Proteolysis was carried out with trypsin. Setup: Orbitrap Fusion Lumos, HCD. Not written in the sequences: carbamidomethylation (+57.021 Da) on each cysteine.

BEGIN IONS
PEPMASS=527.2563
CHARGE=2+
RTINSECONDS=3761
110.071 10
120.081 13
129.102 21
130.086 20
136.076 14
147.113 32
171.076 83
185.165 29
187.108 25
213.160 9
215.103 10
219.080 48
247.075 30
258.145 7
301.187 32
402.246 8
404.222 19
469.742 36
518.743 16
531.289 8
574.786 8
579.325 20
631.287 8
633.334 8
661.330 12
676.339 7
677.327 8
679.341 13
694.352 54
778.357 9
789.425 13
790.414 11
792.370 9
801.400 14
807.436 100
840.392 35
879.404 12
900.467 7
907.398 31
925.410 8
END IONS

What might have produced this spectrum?
N[Deamidated]MLDRFEK, 99%

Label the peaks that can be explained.
120.081 = imm. F; 129.102 = y_1-18; 130.086 = y_1-17; 147.113 = y_1; 219.080 = a_2; 247.075 = b_2; 258.145 = y_2-18; 404.222 = y_6^2+; 469.742 = y_7^2+; 518.743 = parent-17^2+; 579.325 = y_4; 631.287 = b_5; 676.339 = y_5-18; 677.327 = y_5-17; 694.352 = y_5; 778.357 = b_6; 789.425 = y_6-18; 790.414 = y_6-17; 807.436 = y_6; 879.404 = a_7; 907.398 = b_7

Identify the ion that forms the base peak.
It is y_6 at m/z 807.436: the last 6 residues (LDRFEK), charge 1+.